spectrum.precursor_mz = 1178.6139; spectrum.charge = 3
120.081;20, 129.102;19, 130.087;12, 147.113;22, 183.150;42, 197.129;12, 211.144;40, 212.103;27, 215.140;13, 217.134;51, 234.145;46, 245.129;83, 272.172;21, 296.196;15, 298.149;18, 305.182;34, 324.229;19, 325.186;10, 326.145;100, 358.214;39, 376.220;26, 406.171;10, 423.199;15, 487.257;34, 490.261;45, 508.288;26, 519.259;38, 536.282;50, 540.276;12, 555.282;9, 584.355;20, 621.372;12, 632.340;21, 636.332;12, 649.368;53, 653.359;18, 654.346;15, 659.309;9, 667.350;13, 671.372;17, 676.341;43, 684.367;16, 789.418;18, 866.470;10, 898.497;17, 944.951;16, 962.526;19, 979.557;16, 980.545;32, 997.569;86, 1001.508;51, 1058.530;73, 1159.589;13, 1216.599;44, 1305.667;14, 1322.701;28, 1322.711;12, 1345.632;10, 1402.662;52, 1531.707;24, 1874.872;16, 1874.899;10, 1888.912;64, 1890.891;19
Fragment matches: none
Possible sequences: no reliable match

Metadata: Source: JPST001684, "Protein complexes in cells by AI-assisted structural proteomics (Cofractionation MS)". Organism of origin: Bacillus subtilis subsp. subtilis str. 168. The sample: strain: 168. The digesting enzyme was trypsin. Instrument: Q Exactive.